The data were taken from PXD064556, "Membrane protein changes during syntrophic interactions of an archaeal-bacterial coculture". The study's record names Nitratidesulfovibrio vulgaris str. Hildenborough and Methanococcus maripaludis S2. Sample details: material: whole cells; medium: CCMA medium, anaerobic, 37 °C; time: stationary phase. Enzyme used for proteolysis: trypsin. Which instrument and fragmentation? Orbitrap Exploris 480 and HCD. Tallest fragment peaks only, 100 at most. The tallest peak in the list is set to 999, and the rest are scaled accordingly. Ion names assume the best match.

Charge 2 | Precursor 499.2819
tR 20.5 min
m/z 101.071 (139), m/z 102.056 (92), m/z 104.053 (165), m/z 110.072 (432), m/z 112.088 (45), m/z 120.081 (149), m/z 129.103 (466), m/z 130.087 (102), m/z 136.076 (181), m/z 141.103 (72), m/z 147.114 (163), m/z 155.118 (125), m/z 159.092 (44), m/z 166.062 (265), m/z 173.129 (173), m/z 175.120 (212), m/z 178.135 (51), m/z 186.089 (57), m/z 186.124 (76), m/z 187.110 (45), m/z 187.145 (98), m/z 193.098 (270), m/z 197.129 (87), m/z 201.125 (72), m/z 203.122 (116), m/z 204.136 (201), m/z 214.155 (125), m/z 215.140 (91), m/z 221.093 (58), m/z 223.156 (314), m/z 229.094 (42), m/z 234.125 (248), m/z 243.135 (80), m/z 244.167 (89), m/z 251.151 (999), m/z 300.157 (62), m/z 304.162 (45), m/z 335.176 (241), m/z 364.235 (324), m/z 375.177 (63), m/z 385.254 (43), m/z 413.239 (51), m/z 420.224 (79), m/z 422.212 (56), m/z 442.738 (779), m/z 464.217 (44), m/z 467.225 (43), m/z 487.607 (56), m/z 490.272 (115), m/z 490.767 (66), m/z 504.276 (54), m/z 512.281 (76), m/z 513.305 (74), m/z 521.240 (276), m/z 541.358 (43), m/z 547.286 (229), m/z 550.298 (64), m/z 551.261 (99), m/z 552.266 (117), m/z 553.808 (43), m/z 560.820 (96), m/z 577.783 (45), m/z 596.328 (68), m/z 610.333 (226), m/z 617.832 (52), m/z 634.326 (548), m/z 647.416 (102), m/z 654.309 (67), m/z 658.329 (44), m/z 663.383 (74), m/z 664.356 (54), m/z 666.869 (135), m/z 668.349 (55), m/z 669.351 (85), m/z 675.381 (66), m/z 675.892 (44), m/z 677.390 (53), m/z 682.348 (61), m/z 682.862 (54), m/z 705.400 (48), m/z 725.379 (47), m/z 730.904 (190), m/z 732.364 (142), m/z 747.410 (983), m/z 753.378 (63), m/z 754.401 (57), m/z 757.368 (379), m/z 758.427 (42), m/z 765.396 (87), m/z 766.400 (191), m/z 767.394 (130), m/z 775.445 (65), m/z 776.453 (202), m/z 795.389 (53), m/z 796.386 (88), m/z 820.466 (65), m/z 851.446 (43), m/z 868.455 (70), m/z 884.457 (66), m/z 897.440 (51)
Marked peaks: 251.151 b2, 747.410 y7, 442.738 y8(2+), 634.326 y6, 129.103 y1-H2O, 110.072 immonium H, 364.235 b3, 223.156 a2, 521.240 y5, 335.176 y3, 204.136 y2, 104.053 immonium M, 147.114 y1, 490.272 p-H2O(2+), 130.087 y1-NH3, 102.056 immonium E, 186.124 y2-H2O, 663.383 b6, 490.767 p-NH3(2+), 300.157 internal LGE, 413.239 internal ILGE, 187.110 y2-NH3, 464.217 y4, 851.446 b8
Best hit: LHILGEMGK
ID confidence: 0.99
PTMs: none
Formula: C44H76N12O12S
Calculated monoisotopic mass: 996.5426 Da
Matched intensity: 47%
Bond coverage: 8 of 8
Order taken from the database: none